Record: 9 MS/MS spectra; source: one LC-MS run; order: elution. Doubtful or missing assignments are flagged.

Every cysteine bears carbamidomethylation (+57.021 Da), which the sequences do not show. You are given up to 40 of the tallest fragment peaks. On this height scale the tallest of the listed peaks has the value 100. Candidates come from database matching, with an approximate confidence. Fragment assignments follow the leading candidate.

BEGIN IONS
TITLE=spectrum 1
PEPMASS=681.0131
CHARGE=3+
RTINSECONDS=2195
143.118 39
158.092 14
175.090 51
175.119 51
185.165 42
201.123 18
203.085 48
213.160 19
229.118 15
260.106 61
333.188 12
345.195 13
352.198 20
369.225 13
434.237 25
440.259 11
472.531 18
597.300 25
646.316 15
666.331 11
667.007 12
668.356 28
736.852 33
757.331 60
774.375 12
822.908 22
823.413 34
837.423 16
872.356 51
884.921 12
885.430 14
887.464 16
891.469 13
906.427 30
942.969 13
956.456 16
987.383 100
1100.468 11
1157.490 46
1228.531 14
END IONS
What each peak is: y1 +R 175.119; y3 +PP 369.225; y4 +A 440.259; y6 +PM 668.356; b2 +IV 213.160; b18²⁺ 885.430; y1-NH3 158.092; y3-NH3 352.198; y18-NH3²⁺ 906.427; a2 185.165
Peptide candidates: {"IVAERPGTNSTGPAPMAPPR + a sodium ion in place of a proton (+21.982 Da) (site open)": 0.40}

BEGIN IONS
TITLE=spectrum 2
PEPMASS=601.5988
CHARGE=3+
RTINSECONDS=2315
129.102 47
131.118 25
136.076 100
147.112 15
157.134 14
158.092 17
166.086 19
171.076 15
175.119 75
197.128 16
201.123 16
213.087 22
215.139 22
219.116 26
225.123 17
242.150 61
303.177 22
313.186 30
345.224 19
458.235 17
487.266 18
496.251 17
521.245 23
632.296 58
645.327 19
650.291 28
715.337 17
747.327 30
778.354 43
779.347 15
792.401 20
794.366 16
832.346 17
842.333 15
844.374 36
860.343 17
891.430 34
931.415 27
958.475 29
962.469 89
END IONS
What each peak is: none
Peptide candidates: no peptide assigned

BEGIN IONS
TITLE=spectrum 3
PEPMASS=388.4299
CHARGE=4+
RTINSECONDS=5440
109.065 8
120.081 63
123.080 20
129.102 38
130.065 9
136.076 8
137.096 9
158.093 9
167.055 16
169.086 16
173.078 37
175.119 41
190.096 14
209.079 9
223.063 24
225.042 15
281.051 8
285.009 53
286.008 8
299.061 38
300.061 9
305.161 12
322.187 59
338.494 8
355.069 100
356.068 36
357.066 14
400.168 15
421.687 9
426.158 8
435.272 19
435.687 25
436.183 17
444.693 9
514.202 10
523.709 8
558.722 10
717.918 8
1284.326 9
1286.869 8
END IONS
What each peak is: y1 +R 175.119; y2 +F 322.187; y3 +L 435.272; b4 514.202; b7²⁺ +ELN 435.687; b9²⁺ +MD 558.722; y1-NH3 158.093; y2-NH3 305.161; imm F 120.081
Peptide candidates: {"AKFEELNMDLFR and a calcium ion in place of two protons (+37.947 Da), position not fixed by the fragments": 0.40}

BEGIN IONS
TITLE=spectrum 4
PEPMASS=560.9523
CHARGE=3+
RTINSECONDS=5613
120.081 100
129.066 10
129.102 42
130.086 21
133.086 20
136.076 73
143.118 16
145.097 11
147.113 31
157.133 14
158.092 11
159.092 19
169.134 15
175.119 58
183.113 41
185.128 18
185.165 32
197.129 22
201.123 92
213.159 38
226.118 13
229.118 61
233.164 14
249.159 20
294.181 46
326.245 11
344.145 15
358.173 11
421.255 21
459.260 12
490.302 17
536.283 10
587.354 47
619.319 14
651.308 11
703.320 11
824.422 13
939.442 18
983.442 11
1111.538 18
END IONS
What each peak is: y1 +K 147.113; y2 +F 294.181; y3²⁺ +V 197.129; y4 +P 490.302; y5 +P 587.354; y10 1111.538; b2 +LD 229.118; y1-H2O 129.102; y1-NH3 130.086; a2 201.123; internal QP 226.118; internal DLD 344.145; imm F 120.081
Peptide candidates: {"LDLDLTADSQPPVFK plus a sodium ion in place of a proton (+21.982 Da), site not determined": 0.90}
Source protein: Transcription intermediary factor 1-beta (TRIM28, Q13263); Protein positions: 493-507; Taxon: Homo sapiens

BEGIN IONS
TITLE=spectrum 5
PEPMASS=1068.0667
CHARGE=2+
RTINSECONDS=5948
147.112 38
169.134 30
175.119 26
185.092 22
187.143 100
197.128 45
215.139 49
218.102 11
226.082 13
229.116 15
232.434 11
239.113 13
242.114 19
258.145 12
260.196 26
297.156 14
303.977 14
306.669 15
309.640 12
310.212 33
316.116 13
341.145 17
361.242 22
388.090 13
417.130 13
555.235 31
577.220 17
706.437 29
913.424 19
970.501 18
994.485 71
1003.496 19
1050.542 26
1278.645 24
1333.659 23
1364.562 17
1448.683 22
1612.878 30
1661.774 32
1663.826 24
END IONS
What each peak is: y1 +K 147.112; y2 +L 260.196; y3 +T 361.242; y11 1278.645; b2 +TI 215.139; b9 994.485; b12 +IPE 1333.659; b15 +NVD 1661.774; b2-H2O 197.128; b3-H2O 310.212; a2 187.143; internal DI 229.116; internal PEN 341.145; internal PENVD 555.235
Peptide candidates: {"TILSNQTVDIPENVDITLK with a sodium ion in place of a proton (+21.982 Da); the site is not settled": 0.40}

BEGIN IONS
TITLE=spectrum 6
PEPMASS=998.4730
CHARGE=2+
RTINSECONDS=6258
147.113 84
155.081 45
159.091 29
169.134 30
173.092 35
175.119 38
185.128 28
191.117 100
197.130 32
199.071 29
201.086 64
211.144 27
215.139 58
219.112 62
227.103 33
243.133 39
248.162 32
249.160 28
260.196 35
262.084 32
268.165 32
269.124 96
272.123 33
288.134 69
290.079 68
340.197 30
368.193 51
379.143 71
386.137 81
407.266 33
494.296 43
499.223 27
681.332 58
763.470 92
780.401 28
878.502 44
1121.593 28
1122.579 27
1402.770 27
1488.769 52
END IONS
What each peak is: y1 +K 147.113; y2 +I 260.196; y3 +F 407.266; y4 +S 494.296; y7 +GVL 763.470; y8 +N(+0.98) 878.502; y10 +EN 1121.593; y14 1488.769; b2 +AF 219.112; b3 +C 379.143; a2 191.117; internal PGN 269.124; internal N(+0.98)GV 272.123; internal PGNV 368.193
Peptide candidates: {"AFCEPGNVENN(+0.98)GVLSFIK": 0.98}
Source protein: Tyrosine--tRNA ligase, cytoplasmic (YARS1, P54577); Protein positions: 248-265; Taxon: Homo sapiens

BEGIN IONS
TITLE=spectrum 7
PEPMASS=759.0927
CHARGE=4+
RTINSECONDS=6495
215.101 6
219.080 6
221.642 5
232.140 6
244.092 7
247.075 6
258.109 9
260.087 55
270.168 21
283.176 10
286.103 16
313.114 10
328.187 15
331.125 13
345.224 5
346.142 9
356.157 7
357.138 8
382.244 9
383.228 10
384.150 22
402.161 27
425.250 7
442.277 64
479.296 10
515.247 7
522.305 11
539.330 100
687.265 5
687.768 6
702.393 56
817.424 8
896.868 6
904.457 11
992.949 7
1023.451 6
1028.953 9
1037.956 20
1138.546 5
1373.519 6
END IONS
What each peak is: none
Peptide candidates: unknown

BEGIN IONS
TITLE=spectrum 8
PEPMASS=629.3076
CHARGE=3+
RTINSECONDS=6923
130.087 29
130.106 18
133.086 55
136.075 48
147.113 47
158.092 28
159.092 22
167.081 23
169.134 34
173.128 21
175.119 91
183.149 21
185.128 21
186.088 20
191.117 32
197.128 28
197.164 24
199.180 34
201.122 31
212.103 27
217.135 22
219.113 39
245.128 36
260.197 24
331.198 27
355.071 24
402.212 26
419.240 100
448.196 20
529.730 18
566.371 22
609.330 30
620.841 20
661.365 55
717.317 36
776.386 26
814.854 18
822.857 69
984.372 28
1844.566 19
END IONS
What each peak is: y1 +R 175.119; y3 +PF 419.240; y5 +LE 661.365; y6 +D 776.386; y11²⁺ 717.317; y13²⁺ +PN 822.857; y1-NH3 158.092; y3-NH3 402.212
Peptide candidates: {"KIPNPDFFEDLEPFR + a sodium ion in place of a proton (+21.982 Da) (site open)": 0.40}

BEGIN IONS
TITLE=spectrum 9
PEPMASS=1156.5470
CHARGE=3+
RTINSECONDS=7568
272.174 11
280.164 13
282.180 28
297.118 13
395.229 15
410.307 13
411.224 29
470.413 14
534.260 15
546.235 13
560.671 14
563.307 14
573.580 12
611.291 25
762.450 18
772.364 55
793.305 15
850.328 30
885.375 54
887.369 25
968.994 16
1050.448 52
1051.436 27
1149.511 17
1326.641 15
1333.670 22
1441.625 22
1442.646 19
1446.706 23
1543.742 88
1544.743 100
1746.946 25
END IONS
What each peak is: y2 +PR 272.174; y5 +GGC 546.235; y7 +CS 793.305; y8 +G 850.328; y10 +SL 1050.448; y11 +V 1149.511; y14 +PSL 1446.706; y15 +P 1543.742; y15²⁺ 772.364; b5 611.291; b7 +CN 885.375; b12 1441.625; internal PAL 282.180; internal PPSL 395.229; internal PALE 411.224; y15+i 1544.743
Peptide candidates: {"HCSLLCNPLSCVPALEAPPSLVSLGCSGGCPR with an M+2 precursor": 0.90}
Source protein: RNA polymerase II-associated protein 1 (RPAP1, Q9BWH6); Protein positions: 850-881; Taxon: Homo sapiens

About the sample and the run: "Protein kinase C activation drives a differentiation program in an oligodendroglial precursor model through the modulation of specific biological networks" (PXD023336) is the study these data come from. Organism: Homo sapiens. Experimental condition: strain: MO3.13 oligodendroglial cell line; material: cells; treatment: untreated control; medium: DMEM high glucose with 10% FBS. Proteins were subjected to digestion with trypsin. The instrument in this experiment was Q Exactive; ions were fragmented by HCD.